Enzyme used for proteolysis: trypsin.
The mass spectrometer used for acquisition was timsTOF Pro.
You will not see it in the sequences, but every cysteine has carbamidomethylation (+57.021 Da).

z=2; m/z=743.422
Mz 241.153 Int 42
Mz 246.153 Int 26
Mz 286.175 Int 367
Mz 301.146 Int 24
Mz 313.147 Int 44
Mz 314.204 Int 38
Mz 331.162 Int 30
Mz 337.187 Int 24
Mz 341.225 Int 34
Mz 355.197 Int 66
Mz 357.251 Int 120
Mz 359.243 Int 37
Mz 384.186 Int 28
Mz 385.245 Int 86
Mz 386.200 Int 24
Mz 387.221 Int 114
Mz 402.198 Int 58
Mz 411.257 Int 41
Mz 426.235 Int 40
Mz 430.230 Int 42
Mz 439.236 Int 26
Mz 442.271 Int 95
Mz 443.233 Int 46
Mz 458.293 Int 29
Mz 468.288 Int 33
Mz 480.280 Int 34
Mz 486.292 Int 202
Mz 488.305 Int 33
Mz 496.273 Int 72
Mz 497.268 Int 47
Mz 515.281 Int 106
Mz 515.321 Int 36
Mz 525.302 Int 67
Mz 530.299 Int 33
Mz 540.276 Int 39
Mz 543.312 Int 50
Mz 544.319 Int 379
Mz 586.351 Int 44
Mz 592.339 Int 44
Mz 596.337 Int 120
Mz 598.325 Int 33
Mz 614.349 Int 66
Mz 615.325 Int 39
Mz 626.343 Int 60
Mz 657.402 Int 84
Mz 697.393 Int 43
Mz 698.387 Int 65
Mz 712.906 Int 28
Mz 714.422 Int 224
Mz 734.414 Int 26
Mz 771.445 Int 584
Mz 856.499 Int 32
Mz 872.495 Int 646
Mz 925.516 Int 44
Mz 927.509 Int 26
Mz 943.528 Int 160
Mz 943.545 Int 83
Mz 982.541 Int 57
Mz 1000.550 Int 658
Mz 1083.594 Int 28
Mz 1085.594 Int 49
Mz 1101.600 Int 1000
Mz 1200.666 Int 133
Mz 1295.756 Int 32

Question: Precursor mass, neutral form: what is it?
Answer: Using (m/z − 1.00728) × 2, the mass is 1484.829 Da.

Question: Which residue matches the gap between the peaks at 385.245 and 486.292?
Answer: The difference is 101.047, which corresponds to threonine (T), residue mass 101.048.

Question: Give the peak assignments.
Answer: 246.153 y(2); 286.175 b(3); 314.204 int LVT; 331.162 int TGAT; 357.251 a(4); 359.243 y(3); 385.245 b(4); 458.293 a(5); 486.292 b(5); 515.321 a(6); 525.302 b(6)-H2O; 543.312 b(6); 544.319 y(6); 586.351 a(7); 596.337 b(7)-H2O; 614.349 b(7); 657.402 y(7); 697.393 b(8)-H2O; 714.422 y(8); 734.414 precursor-H2O^2; 771.445 y(9); 872.495 y(10); 925.516 y(11)-H2O; 943.528 y(11); 982.541 y(12)-H2O; 1000.550 y(12); 1083.594 y(13)-H2O; 1101.600 y(13); 1200.666 y(14); 1295.756 y(15)-H2O

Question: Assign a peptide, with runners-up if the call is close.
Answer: TALVTGATGGIGGAIAR, 99%

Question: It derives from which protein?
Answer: 3-oxoacyl-[acyl-carrier-protein] reductase (CCNA_01747, A0A0H3C8Q3), residues 8 to 24.

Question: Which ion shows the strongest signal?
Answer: m/z 1101.600 represents y(13), namely the last 13 residues (TGATGGIGGAIAR), charge 1+.

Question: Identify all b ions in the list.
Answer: b3, b4, b5, b6 and b7.

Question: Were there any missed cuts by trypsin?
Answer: Zero.